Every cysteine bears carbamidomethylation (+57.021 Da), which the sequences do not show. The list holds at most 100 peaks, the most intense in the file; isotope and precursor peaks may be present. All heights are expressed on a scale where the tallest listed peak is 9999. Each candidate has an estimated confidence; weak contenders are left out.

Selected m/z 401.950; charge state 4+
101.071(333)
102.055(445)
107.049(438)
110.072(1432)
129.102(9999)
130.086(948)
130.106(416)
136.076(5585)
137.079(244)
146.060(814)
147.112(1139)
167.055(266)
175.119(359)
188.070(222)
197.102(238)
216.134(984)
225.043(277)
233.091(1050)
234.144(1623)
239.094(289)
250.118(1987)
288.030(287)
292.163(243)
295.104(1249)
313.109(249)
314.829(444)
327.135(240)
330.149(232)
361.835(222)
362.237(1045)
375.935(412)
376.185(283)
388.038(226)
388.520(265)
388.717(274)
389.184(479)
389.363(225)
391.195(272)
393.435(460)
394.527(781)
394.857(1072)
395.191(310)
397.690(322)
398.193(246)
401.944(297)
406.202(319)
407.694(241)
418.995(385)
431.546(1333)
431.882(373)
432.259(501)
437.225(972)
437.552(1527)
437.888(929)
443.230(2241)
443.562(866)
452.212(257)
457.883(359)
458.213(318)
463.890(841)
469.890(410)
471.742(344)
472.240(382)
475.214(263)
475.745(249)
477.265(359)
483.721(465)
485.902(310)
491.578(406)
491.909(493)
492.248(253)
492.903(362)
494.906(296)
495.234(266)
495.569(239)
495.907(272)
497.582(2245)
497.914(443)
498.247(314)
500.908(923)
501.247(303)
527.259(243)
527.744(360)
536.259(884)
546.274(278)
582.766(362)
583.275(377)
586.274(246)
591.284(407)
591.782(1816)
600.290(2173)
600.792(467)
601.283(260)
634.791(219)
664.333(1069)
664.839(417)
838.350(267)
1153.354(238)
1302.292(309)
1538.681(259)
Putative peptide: NYKQEGRDHDKSK - 99%
PTMs: none
Elemental formula: C66H105N23O24
Calculated monoisotopic mass: 1603.7703 Da
Protein match: Semenogelin-2 (SEMG2, Q02383)
Protein positions: 108-120
Species: Homo sapiens
Measured neutral mass: 1603.771 Da
Residues the ladder does not order: R7-H9
Interpreted peaks:
101.071 imm(Q)
102.055 imm(E)
110.072 imm(H)
129.102 y1-H2O
130.086 y1-NH3
130.106 y1-H2O isotope
136.076 imm(Y)
137.079 imm(Y) isotope
147.112 y1
216.134 y2-H2O
234.144 y2
250.118 a2
292.163 int(YK)
314.829 y8+++
362.237 y3
389.184 b3-NH3
397.690 p-NH3++++
406.202 b3
443.230 y7++
457.883 b11+++
458.213 b11+++ isotope
471.742 y8++
472.240 y8++ isotope
477.265 y4
497.582 y12+++
497.914 y12+++ isotope
498.247 y12+++ 2nd isotope
527.259 y9-H2O++
527.744 y9-NH3++
536.259 y9++
591.284 y10-H2O++
591.782 y10-NH3++
600.290 y10++
600.792 y10++ isotope
664.333 y11++
664.839 y11++ isotope

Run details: Source species: Homo sapiens. Recorded for this sample: material: ejaculated spermatozoa. Fragmented using HCD.